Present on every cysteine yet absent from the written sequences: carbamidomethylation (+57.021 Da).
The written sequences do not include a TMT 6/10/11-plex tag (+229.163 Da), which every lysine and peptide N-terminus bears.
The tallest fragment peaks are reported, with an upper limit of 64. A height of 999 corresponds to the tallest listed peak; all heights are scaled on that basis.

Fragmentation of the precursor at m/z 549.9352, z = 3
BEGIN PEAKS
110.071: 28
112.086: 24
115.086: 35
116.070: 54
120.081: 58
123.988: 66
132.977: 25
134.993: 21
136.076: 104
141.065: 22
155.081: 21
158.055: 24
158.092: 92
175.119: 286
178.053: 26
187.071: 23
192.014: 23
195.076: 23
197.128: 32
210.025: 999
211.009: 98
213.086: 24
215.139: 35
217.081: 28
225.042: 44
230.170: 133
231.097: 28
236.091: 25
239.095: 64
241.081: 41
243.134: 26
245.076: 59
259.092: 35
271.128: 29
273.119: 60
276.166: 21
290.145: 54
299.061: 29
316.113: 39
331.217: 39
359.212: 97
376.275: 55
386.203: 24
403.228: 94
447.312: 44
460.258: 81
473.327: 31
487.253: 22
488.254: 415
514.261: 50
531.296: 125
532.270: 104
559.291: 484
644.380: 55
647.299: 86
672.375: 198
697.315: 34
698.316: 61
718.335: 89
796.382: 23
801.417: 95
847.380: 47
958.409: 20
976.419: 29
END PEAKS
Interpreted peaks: 112.09 [imm(R-NH3)]; 158.09 [y1-NH3]; 175.12 [y1]; 187.07 [int. AD]; 215.14 [int. LE-CO]; 217.08 [int. DE-CO]; 230.17 [intact tag]; 231.10 [int. EE-CO]; 241.08 [int. EE-H2O]; 243.13 [int. LE]; 245.08 [int. DE]; 259.09 [int. EE]; 273.12 [y2-NH3]; 290.15 [y2]; 316.11 [int. EAD]; 331.22 [a1]; 359.21 [b1]; 386.20 [y3-NH3]; 403.23 [y3]; 460.26 [a2]; 488.25 [b2]; 514.26 [y4-H2O]; 531.30 [a3]; 532.27 [y4]; 559.29 [b3]; 644.38 [a4]; 647.30 [y5]; 672.38 [b4]; 718.34 [y6]; 801.42 [b5]; 847.38 [y7]; 958.41 [y8-H2O]; 976.42 [y8]
Interpretation: EEALEEADELDR
Probability: 99%
Modified residues: only the fixed ones | Theoretical neutral mass: 1646.7838 Da | Bond coverage: 11 of 11 | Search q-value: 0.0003 | Protein: Nucleolar protein 12 (NOL12, Q9UGY1) | Location: 76-87 | Observed mass: 1646.784 Da

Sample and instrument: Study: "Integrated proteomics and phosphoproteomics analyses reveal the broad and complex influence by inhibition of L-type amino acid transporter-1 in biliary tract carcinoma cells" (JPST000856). The specimen is from Homo sapiens. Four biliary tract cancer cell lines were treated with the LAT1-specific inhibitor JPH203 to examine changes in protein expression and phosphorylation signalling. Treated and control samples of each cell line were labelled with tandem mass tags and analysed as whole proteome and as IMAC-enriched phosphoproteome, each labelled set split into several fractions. Sample conditions: strain: KKU-213; material: biliary tract cancer cells; extract: whole proteome. Proteolysis was carried out with trypsin. Acquisition was done on Q Exactive.